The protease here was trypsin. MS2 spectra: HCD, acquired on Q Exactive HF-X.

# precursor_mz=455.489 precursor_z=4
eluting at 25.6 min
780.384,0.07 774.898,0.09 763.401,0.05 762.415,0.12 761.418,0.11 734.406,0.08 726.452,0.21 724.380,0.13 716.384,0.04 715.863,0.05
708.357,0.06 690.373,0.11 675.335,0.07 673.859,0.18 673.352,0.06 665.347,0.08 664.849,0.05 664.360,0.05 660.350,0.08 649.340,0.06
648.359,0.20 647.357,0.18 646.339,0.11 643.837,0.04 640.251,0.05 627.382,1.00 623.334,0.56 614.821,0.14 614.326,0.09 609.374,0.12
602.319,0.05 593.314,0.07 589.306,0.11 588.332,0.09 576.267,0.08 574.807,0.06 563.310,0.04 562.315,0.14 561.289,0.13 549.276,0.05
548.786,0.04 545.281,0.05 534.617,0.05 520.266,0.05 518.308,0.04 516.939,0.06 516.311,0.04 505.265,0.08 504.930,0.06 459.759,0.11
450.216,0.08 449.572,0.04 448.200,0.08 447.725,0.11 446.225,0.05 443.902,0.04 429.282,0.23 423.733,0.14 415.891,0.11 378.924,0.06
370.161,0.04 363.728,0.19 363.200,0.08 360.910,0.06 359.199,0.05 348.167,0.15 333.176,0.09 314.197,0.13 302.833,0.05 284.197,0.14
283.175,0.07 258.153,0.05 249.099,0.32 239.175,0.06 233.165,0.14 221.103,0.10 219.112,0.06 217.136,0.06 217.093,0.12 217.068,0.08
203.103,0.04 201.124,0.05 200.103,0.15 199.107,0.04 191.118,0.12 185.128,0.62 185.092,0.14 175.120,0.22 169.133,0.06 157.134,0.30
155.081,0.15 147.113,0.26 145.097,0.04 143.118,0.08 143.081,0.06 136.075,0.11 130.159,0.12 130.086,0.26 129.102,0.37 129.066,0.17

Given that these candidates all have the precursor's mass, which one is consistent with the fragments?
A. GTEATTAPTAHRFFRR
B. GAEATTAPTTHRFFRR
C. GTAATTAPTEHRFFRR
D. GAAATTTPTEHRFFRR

Best fit: D
For the b and y ions, the match counts are 2 for A, 3 for B, 5 for C and 12 for D.

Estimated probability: 0.99
Assigned peaks:
129.066,b(2)
175.120,y(1)
200.103,b(3)
314.197,y(2)-NH3
415.891,y(9)(3+)
449.572,y(10)(3+)
459.759,y(6)(2+)
516.939,y(12)(3+)
574.807,y(8)(2+)
614.326,y(9)-H2O(2+)
614.821,y(9)-NH3(2+)
623.334,y(9)(2+)
664.849,y(10)-H2O(2+)
665.347,y(10)-NH3(2+)
673.859,y(10)(2+)
715.863,y(11)-NH3(2+)
724.380,y(11)(2+)
774.898,y(12)(2+)
Another precursor seems to contribute: ALVPTPGKK, charge 2, m/z 455.79; its peaks: y(1) 147.113, b(2) 185.128, b(3) 284.197, y(4) 429.282, y(6) 627.382, y(7) 726.452